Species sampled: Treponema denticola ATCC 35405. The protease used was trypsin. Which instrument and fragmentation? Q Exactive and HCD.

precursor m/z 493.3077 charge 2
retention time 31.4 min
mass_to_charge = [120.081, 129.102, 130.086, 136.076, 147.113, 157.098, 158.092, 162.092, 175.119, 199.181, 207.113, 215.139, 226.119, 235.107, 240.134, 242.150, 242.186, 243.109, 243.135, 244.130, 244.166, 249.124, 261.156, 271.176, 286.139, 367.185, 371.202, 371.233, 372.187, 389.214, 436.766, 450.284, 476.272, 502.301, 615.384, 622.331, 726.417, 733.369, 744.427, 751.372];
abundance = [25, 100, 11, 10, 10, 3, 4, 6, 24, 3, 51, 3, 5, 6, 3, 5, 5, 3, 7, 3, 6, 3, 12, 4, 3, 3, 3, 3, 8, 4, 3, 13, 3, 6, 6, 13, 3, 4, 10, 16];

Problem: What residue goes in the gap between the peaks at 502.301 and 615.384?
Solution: Gap of 113.083 observed, consistent with residue mass 113.084 for leucine or isoleucine (L/I).

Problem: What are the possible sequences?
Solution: LKELLQNK
Confidence: 0.99
Runners-up: -

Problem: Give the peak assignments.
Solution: 129.102 y1-H2O; 261.156 y2; 130.086 y1-NH3; 744.427 y6; 147.113 y1; 372.187 y3-NH3; 502.301 y4; 615.384 y5; 242.186 b2; 389.214 y3; 726.417 y6-H2O; 244.130 y2-NH3; 371.202 y3-H2O; 371.233 b3; 436.766 y7(2+)